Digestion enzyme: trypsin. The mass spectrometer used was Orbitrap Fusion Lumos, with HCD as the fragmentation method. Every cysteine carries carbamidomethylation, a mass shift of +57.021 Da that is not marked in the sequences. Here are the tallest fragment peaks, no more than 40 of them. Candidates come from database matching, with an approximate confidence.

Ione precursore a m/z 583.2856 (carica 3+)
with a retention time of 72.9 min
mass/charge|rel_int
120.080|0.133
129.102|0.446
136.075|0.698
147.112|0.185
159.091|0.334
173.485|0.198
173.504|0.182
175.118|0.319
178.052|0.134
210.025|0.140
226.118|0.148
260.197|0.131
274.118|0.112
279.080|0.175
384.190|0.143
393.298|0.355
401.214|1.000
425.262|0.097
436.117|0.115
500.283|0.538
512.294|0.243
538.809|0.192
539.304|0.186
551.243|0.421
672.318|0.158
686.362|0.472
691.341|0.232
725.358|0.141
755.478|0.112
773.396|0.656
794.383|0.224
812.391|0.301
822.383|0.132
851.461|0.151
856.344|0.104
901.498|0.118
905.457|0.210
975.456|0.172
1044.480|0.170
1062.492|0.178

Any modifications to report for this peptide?
No, none to report.

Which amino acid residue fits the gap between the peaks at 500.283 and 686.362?
The peaks are 186.079 apart, matching tryptophan (W) with residue mass 186.079.

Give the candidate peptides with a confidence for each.
  KPQNAADSYSWVPER, 99%

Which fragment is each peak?
175.118 -> y1; 401.214 -> y3; 500.283 -> y4; 686.362 -> y5; 773.396 -> y6; 725.358 -> b7; 812.391 -> b8; 975.456 -> b9; 1062.492 -> b10; 384.190 -> y3-NH3; 226.118 -> b4-NH3²⁺; 794.383 -> b8-H2O; 1044.480 -> b10-H2O; 274.118 -> internal-SW; 136.075 -> Y immonium; 159.091 -> W immonium